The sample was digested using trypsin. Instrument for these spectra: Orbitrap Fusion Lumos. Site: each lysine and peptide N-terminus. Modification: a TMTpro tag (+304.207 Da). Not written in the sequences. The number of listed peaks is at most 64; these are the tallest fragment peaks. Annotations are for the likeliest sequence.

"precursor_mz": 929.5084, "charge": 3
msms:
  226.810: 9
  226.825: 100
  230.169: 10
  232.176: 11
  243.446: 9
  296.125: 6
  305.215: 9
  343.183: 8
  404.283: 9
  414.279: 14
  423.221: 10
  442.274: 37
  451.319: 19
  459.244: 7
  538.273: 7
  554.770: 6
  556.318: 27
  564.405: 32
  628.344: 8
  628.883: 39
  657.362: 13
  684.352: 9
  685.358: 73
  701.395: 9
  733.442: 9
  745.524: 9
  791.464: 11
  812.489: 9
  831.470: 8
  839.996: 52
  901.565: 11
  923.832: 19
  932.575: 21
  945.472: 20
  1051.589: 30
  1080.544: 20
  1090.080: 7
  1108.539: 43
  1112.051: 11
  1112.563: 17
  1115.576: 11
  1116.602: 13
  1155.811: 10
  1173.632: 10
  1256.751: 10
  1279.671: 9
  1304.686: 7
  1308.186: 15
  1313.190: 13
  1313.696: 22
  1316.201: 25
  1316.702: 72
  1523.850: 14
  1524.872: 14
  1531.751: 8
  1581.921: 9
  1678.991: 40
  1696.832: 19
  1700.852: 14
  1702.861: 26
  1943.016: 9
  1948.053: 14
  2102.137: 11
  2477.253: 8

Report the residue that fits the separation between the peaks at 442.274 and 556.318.
With a residue mass of 114.043, asparagine (N) matches the gap of 114.044.

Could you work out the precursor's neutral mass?
Mass (neutral) 2785.503 Da, computed as (m/z − 1.00728) × 3.

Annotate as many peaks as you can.
whole tag 305.215, b3++ 343.183, a1+ 414.279, internal PPVE 423.221, b1+ 442.274, y1+ 451.319, b6++ 554.770, b2+ 556.318, y2+ 564.405, y9++ 628.883, a3+ 657.362, b3+ 685.358, y16+++ 701.395, y12++ 791.464, y13-NH3++ 831.470, y13++ 839.996, prec-NH3+++ 923.832, y6+ 932.575, b5+ 945.472, y16++ 1051.589, a6+ 1080.544, b6+ 1108.539, b17++ 1112.051, y9+ 1256.751, y12+ 1581.921, y13+ 1678.991, y16+ 2102.137

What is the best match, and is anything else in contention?
HNEPYYPPVEPARPVGDLK (high, 99%)